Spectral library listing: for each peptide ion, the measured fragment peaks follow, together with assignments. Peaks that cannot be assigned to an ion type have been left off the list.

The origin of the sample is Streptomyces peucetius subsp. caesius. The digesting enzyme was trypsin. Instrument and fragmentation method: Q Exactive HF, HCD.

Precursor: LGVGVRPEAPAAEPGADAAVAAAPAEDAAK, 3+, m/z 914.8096
201.087, 3 internal EA; 218.150, 2 y2; 226.119, 11 internal PGA; 240.134, 5 internal APA; 242.150, 3 internal AAV; 244.092, 3 internal GAD; 258.109, 5 internal ADA; 289.187, 7 y3;
298.140, 12 internal PEA; 313.188, 3 internal GVGV; 329.146, 2 internal ADAA; 341.146, 53 internal PGAD; 355.161, 2 internal AEPG; 369.179, 8 internal EAPA; 404.215, 9 y4; 412.183, 20 internal PGADA;
413.168, 15 internal PAED; 483.220, 19 internal PGADAA; 484.208, 11 internal PAEDA; 488.782, 2 b10++; 524.299, 3 b11++; 533.259, 5 y5; 555.238, 9 internal PAEDAA; 559.821, 5 b12++;
582.380, 5 b6; 624.345, 4 b13++; 683.334, 4 y7-H2O; 701.348, 62 y7; 736.896, 2 b16++; 748.375, 5 y17++; 754.369, 3 y8-H2O; 772.385, 36 y8;
794.406, 3 b17++; 808.470, 6 b8; 829.929, 8 b18++; 843.422, 38 y9; 856.443, 2 b19-H2O++; 865.451, 9 b19++; 879.507, 16 b9; 906.474, 2 b20-NH3++;
950.495, 3 b21++; 1013.529, 30 y11; 1047.596, 10 b11; 1084.564, 15 y12; 1118.633, 18 b12; 1155.604, 6 y13; 1219.681, 15 a13; 1247.676, 100 b13;
1270.623, 6 y14; 1472.775, 2 b16; 1495.744, 6 y17
Assignment confidence: 0.99